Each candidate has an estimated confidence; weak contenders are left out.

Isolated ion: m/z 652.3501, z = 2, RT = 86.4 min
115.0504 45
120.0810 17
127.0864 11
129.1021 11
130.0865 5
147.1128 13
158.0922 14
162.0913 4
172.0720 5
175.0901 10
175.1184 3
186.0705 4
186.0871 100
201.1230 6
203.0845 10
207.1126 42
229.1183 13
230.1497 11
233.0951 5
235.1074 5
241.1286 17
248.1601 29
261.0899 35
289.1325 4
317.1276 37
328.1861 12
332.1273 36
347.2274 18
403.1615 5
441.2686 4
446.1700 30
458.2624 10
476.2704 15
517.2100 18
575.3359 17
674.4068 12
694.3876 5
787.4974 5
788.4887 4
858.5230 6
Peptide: [Carbamyl]-AAMEALVVEVTK (prob. 90%)
Error: +0.2 ppm; Intensity explained: 82%; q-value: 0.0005; Protein match: ATP-dependent RNA helicase A (DHX9, Q08211); Residues: 1105-1116; Species: Homo sapiens; Neutral mass: 1302.686 Da; Order taken from the database: none
Marked peaks: b1+ at 115.0504, y1-H2O+ at 129.1021, y1-NH3+ at 130.0865, y1+ at 147.1128, a2+ at 158.0922, internal-AM-CO at 175.0901, b2+ at 186.0871, internal-VT at 201.1230, internal-AM at 203.0845, internal-VE at 229.1183, y2-H2O+ at 230.1497, internal-ME-CO at 233.0951, y2+ at 248.1601, internal-ME at 261.0899, a3+ at 289.1325, b3+ at 317.1276, internal-VVE at 328.1861, internal-AME at 332.1273, y3+ at 347.2274, internal-AMEA at 403.1615, internal-LVVE at 441.2686, b4+ at 446.1700, y4-H2O+ at 458.2624, y4+ at 476.2704, b5+ at 517.2100, y5+ at 575.3359, y6+ at 674.4068, y7+ at 787.4974, y8+ at 858.5230

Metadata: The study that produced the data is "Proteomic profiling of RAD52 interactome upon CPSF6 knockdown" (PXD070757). The sample originates from Homo sapiens. Experimental condition: strain: HEK293T; material: cells; genotype: control shRNA; treatment: RAD52-FLAG bait; extract: anti-FLAG immunoprecipitation. The sample was digested using trypsin. Fragmentation: HCD; instrument: Q Exactive.